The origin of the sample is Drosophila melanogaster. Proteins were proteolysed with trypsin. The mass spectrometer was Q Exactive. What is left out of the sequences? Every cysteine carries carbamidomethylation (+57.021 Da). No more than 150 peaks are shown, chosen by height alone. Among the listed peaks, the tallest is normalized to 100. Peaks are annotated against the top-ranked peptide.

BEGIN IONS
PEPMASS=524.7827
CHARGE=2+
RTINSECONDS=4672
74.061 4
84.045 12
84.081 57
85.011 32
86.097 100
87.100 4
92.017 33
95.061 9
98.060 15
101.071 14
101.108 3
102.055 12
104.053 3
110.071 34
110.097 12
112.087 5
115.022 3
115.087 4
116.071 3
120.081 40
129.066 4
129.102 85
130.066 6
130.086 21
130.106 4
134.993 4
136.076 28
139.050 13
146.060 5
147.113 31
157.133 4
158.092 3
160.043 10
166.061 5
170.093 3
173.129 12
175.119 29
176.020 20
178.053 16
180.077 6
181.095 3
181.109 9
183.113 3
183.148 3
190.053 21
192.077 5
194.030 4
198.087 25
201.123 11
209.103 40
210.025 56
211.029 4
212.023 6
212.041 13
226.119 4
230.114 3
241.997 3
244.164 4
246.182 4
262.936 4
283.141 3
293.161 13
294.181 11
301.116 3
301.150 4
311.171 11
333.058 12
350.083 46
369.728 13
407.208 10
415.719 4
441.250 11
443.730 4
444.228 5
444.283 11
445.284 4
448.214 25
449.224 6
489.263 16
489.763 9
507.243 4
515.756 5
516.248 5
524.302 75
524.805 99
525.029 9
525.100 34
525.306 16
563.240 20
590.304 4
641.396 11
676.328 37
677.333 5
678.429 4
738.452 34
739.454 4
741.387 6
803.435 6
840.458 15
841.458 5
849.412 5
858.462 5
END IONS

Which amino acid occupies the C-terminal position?
K, lysine.

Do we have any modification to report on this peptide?
No, none.

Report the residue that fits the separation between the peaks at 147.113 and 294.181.
The spacing of 147.068 matches phenylalanine (F), whose residue mass is 147.068.

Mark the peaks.
ion	m/z
K-NH3 immonium	84.081
K immonium	101.108
H immonium	110.071
F immonium	120.081
y1-H2O	129.102
y1-NH3	130.086
y1-H2O isotope	130.106
y1	147.113
a2	181.109
b2	209.103
y2	294.181
y3	441.250
y8^2	489.263
y8^2 isotope	489.763
b6-H2O	590.304
y6	741.387
y7	840.458
y7 isotope	841.458

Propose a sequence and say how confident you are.
AHVNSVFFK
Probability correct: 99%
Other possibilities: n/a

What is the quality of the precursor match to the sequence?
theoretical_mz=524.7824; error=+0.7 ppm.